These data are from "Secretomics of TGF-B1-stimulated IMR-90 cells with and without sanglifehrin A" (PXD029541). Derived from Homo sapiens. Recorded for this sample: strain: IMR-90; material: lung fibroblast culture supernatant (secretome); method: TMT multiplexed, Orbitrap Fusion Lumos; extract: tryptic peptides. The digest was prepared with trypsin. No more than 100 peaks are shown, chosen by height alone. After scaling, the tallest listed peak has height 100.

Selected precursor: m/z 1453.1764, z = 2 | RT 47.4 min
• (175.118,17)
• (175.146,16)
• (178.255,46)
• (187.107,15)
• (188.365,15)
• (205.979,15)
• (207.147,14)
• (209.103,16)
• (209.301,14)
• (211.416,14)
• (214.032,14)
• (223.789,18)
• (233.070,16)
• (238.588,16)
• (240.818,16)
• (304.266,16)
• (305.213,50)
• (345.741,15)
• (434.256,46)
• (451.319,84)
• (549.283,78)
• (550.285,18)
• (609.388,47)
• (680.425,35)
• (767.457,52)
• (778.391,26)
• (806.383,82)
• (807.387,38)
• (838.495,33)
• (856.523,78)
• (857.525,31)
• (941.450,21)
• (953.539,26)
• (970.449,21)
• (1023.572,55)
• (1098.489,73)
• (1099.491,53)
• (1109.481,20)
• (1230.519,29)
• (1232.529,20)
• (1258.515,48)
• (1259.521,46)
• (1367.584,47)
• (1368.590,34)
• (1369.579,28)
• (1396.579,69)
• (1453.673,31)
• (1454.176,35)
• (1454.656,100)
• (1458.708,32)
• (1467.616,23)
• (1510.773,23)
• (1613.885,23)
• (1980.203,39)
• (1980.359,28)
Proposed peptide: (+304.21)-EDAGEYEC(+57.02)HASNSQGQASASAK(+304.21) [confident]
Mods: a TMTpro tag on the N-terminus, carbamidomethylation on C8 and a TMTpro tag on K22; Molecular formula: C106[13C]14H187N31[15N]4O46S; Precursor error: -2.0 ppm; Matched intensity: 49%; Bond coverage: 12 of 21; Taxon: Homo sapiens; Order not shown by the fragments: A3-E5, Y6-E7, A10-Q14, G15-Q16, S20-A21
Marked peaks: y1+ (451.319), y3+ (609.388), y4+ (680.425), y5+ (767.457), y6+ (838.495), y8+ (1023.572), y13+ (1510.773), b1+ (434.256), b2+ (549.283), b5+ (806.383), b7+ (1098.489), b8+ (1258.515), a5+ (778.391), a8+ (1230.519), HA internal (209.103), whole tag (305.213), b2+ 13C (550.285), b5+ 13C (807.387), b7+ 13C (1099.491), b8+ 13C (1259.521)